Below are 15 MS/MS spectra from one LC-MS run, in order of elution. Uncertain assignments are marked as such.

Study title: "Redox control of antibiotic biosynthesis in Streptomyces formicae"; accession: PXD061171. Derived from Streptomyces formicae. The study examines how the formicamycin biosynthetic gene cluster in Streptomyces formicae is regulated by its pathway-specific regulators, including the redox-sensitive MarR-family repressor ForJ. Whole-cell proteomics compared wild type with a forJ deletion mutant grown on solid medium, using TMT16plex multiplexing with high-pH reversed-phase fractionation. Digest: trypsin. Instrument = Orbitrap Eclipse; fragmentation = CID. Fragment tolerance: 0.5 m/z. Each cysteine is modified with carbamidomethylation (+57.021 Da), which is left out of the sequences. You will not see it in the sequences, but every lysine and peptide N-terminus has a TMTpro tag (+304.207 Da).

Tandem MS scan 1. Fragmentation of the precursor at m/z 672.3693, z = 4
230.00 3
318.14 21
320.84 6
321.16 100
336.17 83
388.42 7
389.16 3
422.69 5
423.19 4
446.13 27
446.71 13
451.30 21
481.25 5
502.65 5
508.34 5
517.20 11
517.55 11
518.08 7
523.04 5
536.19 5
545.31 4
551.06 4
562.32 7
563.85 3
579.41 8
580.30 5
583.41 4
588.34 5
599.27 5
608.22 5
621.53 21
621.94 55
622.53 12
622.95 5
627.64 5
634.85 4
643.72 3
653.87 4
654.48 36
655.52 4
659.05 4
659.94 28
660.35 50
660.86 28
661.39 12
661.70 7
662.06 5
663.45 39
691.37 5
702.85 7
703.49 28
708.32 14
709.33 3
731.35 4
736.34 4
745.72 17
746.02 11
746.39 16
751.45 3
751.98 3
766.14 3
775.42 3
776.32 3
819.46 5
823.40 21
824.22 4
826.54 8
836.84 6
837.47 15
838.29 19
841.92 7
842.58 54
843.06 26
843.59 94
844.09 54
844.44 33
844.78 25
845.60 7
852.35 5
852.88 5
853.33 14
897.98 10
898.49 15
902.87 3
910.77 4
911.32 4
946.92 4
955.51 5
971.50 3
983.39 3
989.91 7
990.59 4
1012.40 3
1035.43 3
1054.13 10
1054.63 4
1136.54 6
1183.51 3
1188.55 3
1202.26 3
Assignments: [(451.30, "y1+ +K"), (579.41, "y2+ +Q"), (708.32, "y3+ +E"), (823.40, "y4+ +D"), (1035.43, "y6+ +PD"), (1136.54, "y7+ +T"), (897.98, "y10++ +KPE"), (955.51, "y11++ +D"), (776.32, "b4+"), (446.13, "b5++ +D"), (517.55, "b8+++ +KPE"), (621.94, "b11+++ +TPD"), (660.35, "b12+++ +D"), (1054.13, "b13++ +E"), (746.02, "b14+++ +Q"), (709.33, "y3+ isotope"), (824.22, "y4+ isotope")]
Leading candidate: SLRDDKPETPDDEQK with an M+1 precursor - very high

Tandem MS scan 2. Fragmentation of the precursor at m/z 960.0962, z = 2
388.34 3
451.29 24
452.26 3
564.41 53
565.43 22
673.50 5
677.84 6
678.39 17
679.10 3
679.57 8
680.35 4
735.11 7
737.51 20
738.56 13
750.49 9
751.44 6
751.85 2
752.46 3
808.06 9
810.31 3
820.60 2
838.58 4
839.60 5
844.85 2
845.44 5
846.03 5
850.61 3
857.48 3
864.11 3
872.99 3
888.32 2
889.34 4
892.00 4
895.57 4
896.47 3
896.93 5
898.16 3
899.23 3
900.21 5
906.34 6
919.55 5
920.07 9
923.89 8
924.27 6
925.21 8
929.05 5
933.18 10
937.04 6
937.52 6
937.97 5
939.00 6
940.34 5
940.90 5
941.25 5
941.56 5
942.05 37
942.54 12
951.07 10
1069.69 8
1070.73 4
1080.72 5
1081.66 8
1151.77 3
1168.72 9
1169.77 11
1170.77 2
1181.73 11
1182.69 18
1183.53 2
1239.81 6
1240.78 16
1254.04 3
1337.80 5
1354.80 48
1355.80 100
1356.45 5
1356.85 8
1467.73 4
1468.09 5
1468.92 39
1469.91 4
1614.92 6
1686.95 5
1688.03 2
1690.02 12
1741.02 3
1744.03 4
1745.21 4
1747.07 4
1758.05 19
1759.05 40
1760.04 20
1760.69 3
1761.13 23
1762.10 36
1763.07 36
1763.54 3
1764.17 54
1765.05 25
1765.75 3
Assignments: [(451.29, "y1+ +K"), (564.41, "y2+ +I"), (750.49, "y4+ +AD"), (1080.72, "y8+"), (1181.73, "y9+ +T"), (737.51, "b1+ +K"), (838.58, "b2+ +T"), (895.57, "b3+ +G"), (1069.69, "b5+ +SS"), (1168.72, "b6+ +V"), (1239.81, "b7+ +A"), (1354.80, "b8+ +D"), (678.39, "b8++"), (1467.73, "b9+ +I"), (919.55, "y6-NH3+"), (820.60, "b2-H2O+"), (1151.77, "b6-NH3+"), (1337.80, "b8-NH3+"), (452.26, "y1+ isotope"), (565.43, "y2+ isotope"), (751.44, "y4+ isotope"), (896.47, "b3+ isotope"), (1070.73, "b5+ isotope")]
Leading candidate: KTGSSVADIK with an M+1 precursor - very high

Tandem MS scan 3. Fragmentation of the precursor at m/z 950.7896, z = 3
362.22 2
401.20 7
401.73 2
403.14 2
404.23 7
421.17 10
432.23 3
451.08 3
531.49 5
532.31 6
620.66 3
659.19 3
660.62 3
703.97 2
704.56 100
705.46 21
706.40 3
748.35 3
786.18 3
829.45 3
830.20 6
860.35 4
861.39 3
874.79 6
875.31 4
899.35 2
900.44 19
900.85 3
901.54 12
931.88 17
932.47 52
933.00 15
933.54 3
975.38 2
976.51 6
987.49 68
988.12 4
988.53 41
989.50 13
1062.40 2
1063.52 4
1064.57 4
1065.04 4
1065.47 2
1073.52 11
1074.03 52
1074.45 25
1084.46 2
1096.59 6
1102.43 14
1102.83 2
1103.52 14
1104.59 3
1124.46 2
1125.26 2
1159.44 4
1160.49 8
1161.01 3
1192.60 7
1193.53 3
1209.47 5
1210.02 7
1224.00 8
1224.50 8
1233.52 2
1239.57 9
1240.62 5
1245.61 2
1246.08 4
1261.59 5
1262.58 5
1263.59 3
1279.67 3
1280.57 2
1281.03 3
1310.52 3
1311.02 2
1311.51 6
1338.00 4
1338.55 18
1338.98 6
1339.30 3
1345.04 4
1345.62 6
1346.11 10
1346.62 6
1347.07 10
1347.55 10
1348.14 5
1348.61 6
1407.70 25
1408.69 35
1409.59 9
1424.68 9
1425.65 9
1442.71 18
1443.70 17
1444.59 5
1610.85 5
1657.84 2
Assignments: [(432.23, "y4+"), (987.49, "y10+"), (1102.43, "y11+ +D"), (1239.57, "y12+ +H"), (1310.52, "y13+ +A"), (1407.70, "y14+ +P"), (704.56, "y14++"), (1657.84, "y16+ +SY"), (829.45, "y16++"), (1073.52, "y20++"), (404.23, "b1+ +V"), (900.44, "b6+"), (1063.52, "b7+ +Y"), (1192.60, "b8+ +E"), (1279.67, "b9+ +S"), (1442.71, "b10+ +Y"), (1610.85, "b12+ +PA"), (931.88, "b14++ +HD"), (1160.49, "b19++"), (1338.55, "b23++"), (1084.46, "y11-H2O+"), (1262.58, "b9-NH3+"), (1424.68, "b10-H2O+"), (1193.53, "b8+ isotope"), (1240.62, "y12+ isotope"), (1263.59, "b9-NH3+ isotope"), (1425.65, "b10-H2O+ isotope"), (1443.70, "b10+ isotope")]
Leading candidate: VGQDPVYESYPAHDPCAGAVAADR with an M+1 precursor - high; or VGQ[Deamidated]DPVYESYPAHDPCAGAVAADR - very low

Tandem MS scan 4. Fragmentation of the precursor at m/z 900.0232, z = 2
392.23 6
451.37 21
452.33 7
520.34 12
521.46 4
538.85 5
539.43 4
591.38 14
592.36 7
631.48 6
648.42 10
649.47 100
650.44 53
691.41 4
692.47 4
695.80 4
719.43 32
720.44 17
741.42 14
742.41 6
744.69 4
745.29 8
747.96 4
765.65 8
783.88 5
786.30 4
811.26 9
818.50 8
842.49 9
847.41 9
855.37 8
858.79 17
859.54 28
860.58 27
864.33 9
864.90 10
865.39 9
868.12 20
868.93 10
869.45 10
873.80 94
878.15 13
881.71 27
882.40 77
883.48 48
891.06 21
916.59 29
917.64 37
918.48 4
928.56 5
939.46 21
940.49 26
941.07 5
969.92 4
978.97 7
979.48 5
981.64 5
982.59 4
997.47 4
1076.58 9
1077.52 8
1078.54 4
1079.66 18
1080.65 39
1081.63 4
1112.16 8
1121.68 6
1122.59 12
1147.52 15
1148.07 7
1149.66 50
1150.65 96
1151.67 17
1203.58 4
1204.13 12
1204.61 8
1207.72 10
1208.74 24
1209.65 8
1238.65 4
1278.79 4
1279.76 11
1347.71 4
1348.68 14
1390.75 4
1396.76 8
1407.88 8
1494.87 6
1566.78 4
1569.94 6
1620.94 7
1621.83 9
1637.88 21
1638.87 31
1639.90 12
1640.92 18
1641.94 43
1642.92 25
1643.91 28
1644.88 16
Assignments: [(451.37, "y1+ +K"), (649.47, "y3+ +PT"), (859.54, "y5+ +PL"), (916.59, "y6+ +G"), (1079.66, "y7+ +Y"), (1150.65, "y8+ +A"), (1207.72, "y9+ +G"), (1278.79, "y10+ +A"), (392.23, "b1+ +S"), (520.34, "b2+ +Q"), (591.38, "b3+ +A"), (648.42, "b4+ +G"), (719.43, "b5+ +A"), (882.40, "b6+ +Y"), (939.46, "b7+ +G"), (1149.66, "b9+ +PL"), (1347.71, "b11+ +PT"), (842.49, "y5-NH3+"), (865.39, "b6-NH3+"), (691.41, "a5+"), (1121.68, "a9+"), (452.33, "y1+ isotope"), (521.46, "b2+ isotope"), (592.36, "b3+ isotope"), (650.44, "y3+ isotope"), (720.44, "b5+ isotope"), (883.48, "b6+ isotope"), (1151.67, "y8+ isotope")]
Leading candidate: SQAGAYGPLPTK with an M+1 precursor - very high

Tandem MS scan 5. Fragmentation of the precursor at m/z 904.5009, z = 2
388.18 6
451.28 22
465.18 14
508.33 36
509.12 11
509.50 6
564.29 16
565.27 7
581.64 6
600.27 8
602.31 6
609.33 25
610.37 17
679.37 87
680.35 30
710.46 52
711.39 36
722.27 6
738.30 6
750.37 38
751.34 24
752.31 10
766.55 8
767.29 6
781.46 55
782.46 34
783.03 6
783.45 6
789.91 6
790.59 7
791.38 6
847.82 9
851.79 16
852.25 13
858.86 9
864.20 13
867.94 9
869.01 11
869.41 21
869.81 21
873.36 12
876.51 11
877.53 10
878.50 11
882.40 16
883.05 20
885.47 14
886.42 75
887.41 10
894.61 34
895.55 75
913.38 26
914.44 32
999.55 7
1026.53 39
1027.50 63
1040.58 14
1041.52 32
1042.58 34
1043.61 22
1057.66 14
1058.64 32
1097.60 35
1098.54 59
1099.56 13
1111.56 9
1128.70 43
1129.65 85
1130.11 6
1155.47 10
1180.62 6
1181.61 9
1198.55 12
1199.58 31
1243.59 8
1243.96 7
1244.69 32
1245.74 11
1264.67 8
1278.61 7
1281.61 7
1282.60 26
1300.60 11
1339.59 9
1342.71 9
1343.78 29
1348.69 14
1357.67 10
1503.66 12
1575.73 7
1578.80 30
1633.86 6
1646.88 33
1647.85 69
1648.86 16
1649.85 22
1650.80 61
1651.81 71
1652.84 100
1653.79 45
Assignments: [(451.28, "y1+ +K"), (508.33, "y2+ +G"), (609.33, "y3+ +T"), (710.46, "y4+ +T"), (781.46, "y5+ +A"), (894.61, "y6+ +L"), (1057.66, "y7+ +Y"), (1128.70, "y8+ +A"), (1243.59, "y9+ +D"), (1342.71, "y10+ +V"), (465.18, "b1+ +C"), (564.29, "b2+ +V"), (679.37, "b3+ +D"), (750.37, "b4+ +A"), (913.38, "b5+ +Y"), (1026.53, "b6+ +L"), (1097.60, "b7+ +A"), (1198.55, "b8+ +T"), (1040.58, "y7-NH3+"), (1180.62, "b8-H2O+"), (1281.61, "b9-H2O+"), (722.27, "a4+"), (885.47, "a5+"), (565.27, "b2+ isotope"), (680.35, "b3+ isotope"), (751.34, "b4+ isotope"), (782.46, "y5+ isotope")]
Leading candidate: CVDAYLATTGK with an M+1 precursor - very high

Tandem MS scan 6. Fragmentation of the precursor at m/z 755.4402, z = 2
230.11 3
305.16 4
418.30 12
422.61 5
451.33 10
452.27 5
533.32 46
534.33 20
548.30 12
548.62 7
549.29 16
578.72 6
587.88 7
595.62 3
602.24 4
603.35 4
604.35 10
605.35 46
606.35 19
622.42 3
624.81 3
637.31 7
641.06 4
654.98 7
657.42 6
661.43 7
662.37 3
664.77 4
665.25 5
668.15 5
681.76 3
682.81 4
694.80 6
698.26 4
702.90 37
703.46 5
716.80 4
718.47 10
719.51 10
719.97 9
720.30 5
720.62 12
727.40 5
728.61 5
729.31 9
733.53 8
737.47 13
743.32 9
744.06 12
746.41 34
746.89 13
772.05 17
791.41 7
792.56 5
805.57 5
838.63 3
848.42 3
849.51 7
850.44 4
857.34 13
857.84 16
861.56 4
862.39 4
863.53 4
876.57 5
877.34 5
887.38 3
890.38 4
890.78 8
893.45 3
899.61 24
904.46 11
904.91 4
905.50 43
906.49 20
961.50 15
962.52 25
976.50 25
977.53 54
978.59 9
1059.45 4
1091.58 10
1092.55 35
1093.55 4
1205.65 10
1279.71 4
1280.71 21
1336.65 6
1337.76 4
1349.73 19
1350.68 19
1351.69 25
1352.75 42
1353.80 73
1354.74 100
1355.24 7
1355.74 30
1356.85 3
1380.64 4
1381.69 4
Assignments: [(451.33, "y1+ +K"), (548.30, "y2+ +P"), (605.35, "y3+ +G"), (791.41, "y4+ +W"), (848.42, "y5+ +G"), (905.50, "y6+ +G"), (976.50, "y7+ +A"), (1091.58, "y8+ +D"), (418.30, "b1+ +L"), (533.32, "b2+ +D"), (604.35, "b3+ +A"), (661.43, "b4+ +G"), (718.47, "b5+ +G"), (904.46, "b6+ +W"), (961.50, "b7+ +G"), (746.89, "parent-NH3++"), (534.33, "b2+ isotope"), (606.35, "y3+ isotope"), (662.37, "b4+ isotope"), (906.49, "y6+ isotope")]
Leading candidate: LDAGGWGPK with an M+1 precursor - very high

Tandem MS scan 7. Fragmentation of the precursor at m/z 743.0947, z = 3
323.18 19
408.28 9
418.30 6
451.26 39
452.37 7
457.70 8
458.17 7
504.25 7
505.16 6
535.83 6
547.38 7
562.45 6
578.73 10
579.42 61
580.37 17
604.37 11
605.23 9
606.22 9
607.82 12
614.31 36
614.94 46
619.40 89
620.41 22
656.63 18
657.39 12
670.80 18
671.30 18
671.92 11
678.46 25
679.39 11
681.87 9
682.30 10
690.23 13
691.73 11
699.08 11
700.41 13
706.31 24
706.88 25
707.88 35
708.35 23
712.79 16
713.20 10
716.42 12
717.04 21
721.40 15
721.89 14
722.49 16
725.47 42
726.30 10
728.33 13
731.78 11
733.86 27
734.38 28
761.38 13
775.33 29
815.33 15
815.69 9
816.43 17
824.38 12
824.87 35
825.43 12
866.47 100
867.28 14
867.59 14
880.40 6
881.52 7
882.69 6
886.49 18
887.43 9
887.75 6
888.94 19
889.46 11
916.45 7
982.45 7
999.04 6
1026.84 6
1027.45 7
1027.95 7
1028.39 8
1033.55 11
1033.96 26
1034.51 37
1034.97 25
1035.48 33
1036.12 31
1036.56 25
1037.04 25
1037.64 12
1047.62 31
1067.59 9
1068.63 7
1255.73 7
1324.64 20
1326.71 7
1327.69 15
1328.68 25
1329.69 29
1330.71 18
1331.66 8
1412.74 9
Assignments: [(451.26, "y1+ +K"), (579.42, "y2+ +Q"), (678.46, "y3+ +V"), (886.49, "y5+ +AH"), (535.83, "y7++ +AI"), (725.47, "y10++ +HLE"), (457.70, "b5++"), (1027.45, "b6+ +L"), (578.73, "b7++ +E"), (614.31, "b8++ +A"), (670.80, "b9++ +I"), (706.88, "b10++ +A"), (775.33, "b11++ +H"), (824.87, "b12++ +V"), (562.45, "y2-NH3+"), (408.28, "a1+ or y4++"), (815.33, "y4+ or b12-H2O++"), (452.37, "y1+ isotope"), (580.37, "y2+ isotope"), (679.39, "y3+ isotope"), (887.43, "y5+ isotope")]
Leading candidate: MNLNHLEAIAHVQK with an M+1 precursor - high

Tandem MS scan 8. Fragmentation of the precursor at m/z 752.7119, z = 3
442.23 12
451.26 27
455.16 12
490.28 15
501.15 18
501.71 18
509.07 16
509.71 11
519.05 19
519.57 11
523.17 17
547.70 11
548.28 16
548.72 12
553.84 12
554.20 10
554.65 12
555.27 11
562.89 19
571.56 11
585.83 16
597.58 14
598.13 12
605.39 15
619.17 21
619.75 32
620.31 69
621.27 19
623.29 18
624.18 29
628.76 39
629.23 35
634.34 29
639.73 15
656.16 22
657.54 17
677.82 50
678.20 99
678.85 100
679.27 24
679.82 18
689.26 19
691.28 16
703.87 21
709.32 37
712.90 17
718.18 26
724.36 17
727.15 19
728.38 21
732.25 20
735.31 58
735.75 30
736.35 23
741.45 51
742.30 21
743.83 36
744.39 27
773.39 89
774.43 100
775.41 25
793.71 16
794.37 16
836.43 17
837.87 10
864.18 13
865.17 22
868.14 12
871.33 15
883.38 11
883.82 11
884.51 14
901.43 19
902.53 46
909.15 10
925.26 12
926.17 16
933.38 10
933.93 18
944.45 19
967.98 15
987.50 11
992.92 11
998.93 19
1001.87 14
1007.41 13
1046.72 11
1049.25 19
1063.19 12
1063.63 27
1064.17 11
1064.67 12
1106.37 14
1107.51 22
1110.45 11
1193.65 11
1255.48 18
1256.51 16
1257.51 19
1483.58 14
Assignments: [(773.39, "y7+"), (901.43, "y8+ +Q"), (451.26, "y8++"), (1255.48, "b8+"), (628.76, "b8++"), (678.20, "b9++ +V"), (933.93, "b14++"), (1256.51, "b8+ isotope")]
Leading candidate: IDPYDESMVQPSSIDVR with an M+1 precursor - low

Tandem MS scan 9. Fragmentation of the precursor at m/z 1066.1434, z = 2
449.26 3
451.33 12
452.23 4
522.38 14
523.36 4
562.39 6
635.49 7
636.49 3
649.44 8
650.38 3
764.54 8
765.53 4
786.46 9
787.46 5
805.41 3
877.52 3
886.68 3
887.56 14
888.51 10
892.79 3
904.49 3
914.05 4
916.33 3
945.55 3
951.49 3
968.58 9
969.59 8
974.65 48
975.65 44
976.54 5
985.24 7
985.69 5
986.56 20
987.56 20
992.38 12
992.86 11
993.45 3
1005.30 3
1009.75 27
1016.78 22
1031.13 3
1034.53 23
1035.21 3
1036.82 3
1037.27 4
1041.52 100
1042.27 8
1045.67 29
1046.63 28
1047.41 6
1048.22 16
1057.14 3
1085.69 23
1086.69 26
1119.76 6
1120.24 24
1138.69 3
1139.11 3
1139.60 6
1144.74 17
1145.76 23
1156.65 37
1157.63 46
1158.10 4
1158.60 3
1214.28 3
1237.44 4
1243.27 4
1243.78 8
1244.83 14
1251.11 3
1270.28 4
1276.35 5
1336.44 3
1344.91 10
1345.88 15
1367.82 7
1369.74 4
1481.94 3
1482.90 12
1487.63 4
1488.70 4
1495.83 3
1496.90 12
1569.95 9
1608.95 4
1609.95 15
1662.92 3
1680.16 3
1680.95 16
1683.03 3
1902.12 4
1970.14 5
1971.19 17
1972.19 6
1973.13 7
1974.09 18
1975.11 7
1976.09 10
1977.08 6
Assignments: [(451.33, "y1+ +K"), (522.38, "y2+ +A"), (635.49, "y3+ +I"), (764.54, "y4+ +E"), (877.52, "y5+ +I"), (974.65, "y6+ +P"), (1045.67, "y7+ +A"), (1144.74, "y8+ +V"), (1243.78, "y9+ +V"), (1344.91, "y10+ +T"), (1481.94, "y11+ +H"), (449.26, "b2+ +GS"), (562.39, "b3+ +L"), (649.44, "b4+ +S"), (786.46, "b5+ +H"), (887.56, "b6+ +T"), (986.56, "b7+ +V"), (1085.69, "b8+ +V"), (1156.65, "b9+ +A"), (1495.83, "b12+ +PIE"), (1608.95, "b13+ +I"), (968.58, "b7-H2O+"), (1138.69, "b9-H2O+"), (452.23, "y1+ isotope"), (636.49, "y3+ isotope"), (650.38, "b4+ isotope"), (765.53, "y4+ isotope"), (787.46, "b5+ isotope"), (888.51, "b6+ isotope")]
Leading candidate: GSLSHTVVAPIEIAK with an M+1 precursor - very high

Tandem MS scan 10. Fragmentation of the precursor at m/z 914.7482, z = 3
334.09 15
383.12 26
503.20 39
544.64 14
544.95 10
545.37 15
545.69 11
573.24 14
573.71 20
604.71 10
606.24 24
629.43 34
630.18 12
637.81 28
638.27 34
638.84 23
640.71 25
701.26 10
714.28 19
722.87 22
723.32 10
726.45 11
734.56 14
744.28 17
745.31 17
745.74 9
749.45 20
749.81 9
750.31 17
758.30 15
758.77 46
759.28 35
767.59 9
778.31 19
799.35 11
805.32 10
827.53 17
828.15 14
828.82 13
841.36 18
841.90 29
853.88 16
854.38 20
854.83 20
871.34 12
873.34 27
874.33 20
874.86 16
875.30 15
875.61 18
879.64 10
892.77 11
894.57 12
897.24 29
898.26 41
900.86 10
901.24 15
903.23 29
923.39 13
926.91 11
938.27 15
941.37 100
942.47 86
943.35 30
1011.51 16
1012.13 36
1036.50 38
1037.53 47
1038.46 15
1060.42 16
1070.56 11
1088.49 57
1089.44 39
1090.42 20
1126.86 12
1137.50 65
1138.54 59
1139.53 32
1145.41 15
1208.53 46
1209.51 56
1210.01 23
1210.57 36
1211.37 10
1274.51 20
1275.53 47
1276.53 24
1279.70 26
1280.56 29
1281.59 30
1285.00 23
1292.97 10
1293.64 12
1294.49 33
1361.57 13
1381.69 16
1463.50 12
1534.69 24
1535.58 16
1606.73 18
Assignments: [(383.12, "y3+ +AHR"), (629.43, "y5+ +FV"), (744.28, "y6+ +D"), (873.34, "y7+ +E"), (1036.50, "y8+ +Y"), (1137.50, "y9+ +T"), (1208.53, "y10+ +A"), (1279.70, "y11+ +A"), (734.56, "y13++ +ST"), (799.35, "y14++ +E"), (827.53, "y15++ +G"), (901.24, "y16++ +F"), (606.24, "b3+ +ADD"), (778.31, "b5+ +DG"), (941.37, "b6+ +Y"), (1088.49, "b7+ +F"), (1145.41, "b8+ +G"), (1274.51, "b9+ +E"), (1361.57, "b10+ +S"), (767.59, "b12++ +TA"), (923.39, "b6-H2O+"), (758.30, "b12-H2O++"), (1089.44, "b7+ isotope"), (1138.54, "y9+ isotope")]
Leading candidate: ADDDGYFGESTAATYEDFVAHR with an M+1 precursor - very high

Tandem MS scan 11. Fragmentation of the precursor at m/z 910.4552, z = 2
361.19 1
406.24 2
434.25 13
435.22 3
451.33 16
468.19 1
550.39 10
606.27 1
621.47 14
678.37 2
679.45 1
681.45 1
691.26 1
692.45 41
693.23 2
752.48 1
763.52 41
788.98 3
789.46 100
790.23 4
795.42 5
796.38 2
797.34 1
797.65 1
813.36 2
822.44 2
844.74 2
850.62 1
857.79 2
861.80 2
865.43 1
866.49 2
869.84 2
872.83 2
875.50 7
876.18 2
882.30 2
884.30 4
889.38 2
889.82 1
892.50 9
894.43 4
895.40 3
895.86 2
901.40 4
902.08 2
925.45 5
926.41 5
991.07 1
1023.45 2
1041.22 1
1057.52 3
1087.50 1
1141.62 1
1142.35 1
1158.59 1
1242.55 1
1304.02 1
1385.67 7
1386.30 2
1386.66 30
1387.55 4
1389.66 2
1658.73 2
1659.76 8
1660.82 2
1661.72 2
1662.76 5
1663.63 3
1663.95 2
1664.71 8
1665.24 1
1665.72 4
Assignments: [(925.45, "y8+"), (1385.67, "y12+"), (434.25, "b1+ +E"), (894.43, "b5+"), (406.24, "a1+"), (866.49, "a5+"), (435.22, "b1+ isotope")]
Leading candidate: EPFTDEFAFANAR with an M+1 precursor - very low

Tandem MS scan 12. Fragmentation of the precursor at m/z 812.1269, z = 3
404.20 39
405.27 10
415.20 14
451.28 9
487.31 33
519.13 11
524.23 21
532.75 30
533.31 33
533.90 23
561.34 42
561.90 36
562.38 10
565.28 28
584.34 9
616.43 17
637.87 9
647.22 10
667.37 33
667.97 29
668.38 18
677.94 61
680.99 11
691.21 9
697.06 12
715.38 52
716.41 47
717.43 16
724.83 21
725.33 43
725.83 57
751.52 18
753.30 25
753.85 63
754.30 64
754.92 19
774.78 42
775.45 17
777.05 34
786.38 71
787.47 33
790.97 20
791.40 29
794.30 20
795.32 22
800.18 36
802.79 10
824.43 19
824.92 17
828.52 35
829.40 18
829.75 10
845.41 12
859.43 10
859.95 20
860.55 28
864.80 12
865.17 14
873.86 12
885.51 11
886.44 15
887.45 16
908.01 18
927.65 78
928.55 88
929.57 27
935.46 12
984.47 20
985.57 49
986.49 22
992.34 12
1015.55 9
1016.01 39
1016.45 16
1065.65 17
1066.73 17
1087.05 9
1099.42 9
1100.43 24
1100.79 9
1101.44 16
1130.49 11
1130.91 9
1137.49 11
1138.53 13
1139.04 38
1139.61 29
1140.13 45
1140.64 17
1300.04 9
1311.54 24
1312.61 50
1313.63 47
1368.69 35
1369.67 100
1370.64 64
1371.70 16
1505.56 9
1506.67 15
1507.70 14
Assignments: [(715.38, "y6+"), (786.38, "y7+ +A"), (885.51, "y8+ +V"), (984.47, "y9+ +V"), (1311.54, "y12+ +PDD"), (1368.69, "y13+ +G"), (753.85, "y14++ +H"), (802.79, "y15++ +V"), (404.20, "b1+ +V"), (828.52, "b5+"), (927.65, "b6+ +V"), (533.31, "b7++ +H"), (561.34, "b8++ +G"), (667.37, "b10++ +PD"), (725.33, "b11++ +D"), (774.78, "b12++ +V"), (824.43, "b13++ +V"), (908.01, "b15++ +AP"), (415.20, "y4-NH3+"), (584.34, "b3-H2O+"), (859.43, "y16++ or b14++"), (405.27, "b1+ isotope"), (787.47, "y7+ isotope"), (829.40, "b5+ isotope")]
Leading candidate: VPTLLVHGPDDVVAPWGLSR with an M+2 precursor - very high

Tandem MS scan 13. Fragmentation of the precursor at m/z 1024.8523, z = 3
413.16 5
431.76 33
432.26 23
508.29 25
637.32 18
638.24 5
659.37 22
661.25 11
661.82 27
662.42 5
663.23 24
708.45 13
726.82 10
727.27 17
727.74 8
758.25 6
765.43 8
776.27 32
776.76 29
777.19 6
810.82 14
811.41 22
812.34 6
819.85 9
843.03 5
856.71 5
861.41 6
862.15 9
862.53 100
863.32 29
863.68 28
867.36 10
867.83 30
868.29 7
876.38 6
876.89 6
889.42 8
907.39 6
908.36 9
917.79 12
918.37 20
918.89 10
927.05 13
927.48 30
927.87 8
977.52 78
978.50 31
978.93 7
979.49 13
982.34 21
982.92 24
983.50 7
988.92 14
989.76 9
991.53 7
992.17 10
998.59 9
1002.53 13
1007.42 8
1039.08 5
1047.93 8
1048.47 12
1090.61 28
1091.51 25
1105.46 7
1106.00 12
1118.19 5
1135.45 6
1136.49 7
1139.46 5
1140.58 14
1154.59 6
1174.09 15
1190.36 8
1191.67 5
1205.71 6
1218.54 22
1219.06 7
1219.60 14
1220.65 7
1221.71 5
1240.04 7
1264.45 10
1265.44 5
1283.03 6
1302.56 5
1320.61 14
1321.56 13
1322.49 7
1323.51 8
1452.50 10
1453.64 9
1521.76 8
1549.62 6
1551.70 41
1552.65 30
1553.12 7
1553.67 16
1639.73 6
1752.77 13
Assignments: [(508.29, "y2+ +GK"), (637.32, "y3+ +E"), (708.45, "y4+ +A"), (765.43, "y5+ +G"), (862.53, "y6+ +P"), (431.76, "y6++"), (977.52, "y7+ +D"), (1090.61, "y8+ +L"), (1219.60, "y9+ +E"), (1320.61, "y10+ +T"), (663.23, "b4+"), (907.39, "b6+ +PF"), (1135.45, "b8+ +LD"), (1264.45, "b9+ +E"), (1452.50, "b11+ +GM"), (726.82, "b11++"), (1551.70, "b12+ +V"), (776.27, "b12++"), (819.85, "b13++ +S"), (927.05, "b15++ +LT"), (991.53, "b16++ +E"), (1048.47, "b17++ +L"), (1106.00, "b18++ +D"), (1218.54, "b21++ +PGA"), (889.42, "b6-H2O+"), (1002.53, "b7-H2O+"), (1039.08, "b17-H2O++"), (810.82, "b13-H2O++ or y13++"), (638.24, "y3+ isotope"), (978.50, "y7+ isotope"), (1220.65, "y9+ isotope"), (1265.44, "b9+ isotope"), (1453.64, "b11+ isotope"), (1552.65, "b12+ isotope")]
Leading candidate: DGADPFLDEGMVSLTELDPGAEGK with an M+1 precursor - very high

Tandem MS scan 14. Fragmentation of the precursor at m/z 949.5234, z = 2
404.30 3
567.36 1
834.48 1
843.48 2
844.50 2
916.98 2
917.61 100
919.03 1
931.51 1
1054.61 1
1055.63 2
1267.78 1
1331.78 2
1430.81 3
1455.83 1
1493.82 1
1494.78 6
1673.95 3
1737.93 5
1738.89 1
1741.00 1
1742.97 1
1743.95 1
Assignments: [(843.48, "y9+"), (404.30, "b1+ +V"), (567.36, "b2+ +Y"), (1054.61, "b7+"), (1494.78, "b12-NH3+")]
Leading candidate: VYGAM[Oxidation]LVGMLVGGGPR with an M+1 precursor - high

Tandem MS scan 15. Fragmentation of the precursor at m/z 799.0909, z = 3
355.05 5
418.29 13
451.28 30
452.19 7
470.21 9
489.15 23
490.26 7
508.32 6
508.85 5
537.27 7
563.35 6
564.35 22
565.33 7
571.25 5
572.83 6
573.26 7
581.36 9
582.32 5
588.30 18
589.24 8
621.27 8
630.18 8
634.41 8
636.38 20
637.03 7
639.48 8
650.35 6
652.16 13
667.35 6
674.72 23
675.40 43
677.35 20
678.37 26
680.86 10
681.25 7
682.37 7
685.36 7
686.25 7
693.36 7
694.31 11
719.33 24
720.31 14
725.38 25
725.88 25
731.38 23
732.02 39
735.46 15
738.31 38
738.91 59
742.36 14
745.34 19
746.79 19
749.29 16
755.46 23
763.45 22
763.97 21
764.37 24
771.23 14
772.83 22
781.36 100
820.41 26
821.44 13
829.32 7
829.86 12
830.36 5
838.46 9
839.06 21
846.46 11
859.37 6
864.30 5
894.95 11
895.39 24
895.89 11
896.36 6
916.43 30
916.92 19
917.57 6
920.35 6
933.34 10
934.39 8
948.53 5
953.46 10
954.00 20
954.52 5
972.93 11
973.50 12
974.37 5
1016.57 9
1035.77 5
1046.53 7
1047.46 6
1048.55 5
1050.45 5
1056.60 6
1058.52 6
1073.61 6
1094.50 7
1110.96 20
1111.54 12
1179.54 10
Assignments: [(489.15, "y4+"), (588.30, "y5+ +V"), (719.33, "y6+ +M"), (820.41, "y7+ +T"), (933.34, "y8+ +L"), (1046.53, "y9+ +L"), (916.92, "y17++"), (675.40, "b4+"), (948.53, "b7+ +SGE"), (639.48, "b10++ +TLD"), (731.38, "b12++ +AL"), (838.46, "b14++ +LT"), (953.46, "b16++ +MV"), (571.25, "y5-NH3+"), (490.26, "y4+ isotope"), (589.24, "y5+ isotope"), (720.31, "y6+ isotope"), (821.44, "y7+ isotope")]
Leading candidate: AEGLSGETLDALLTMVDQAR with an M+1 precursor - high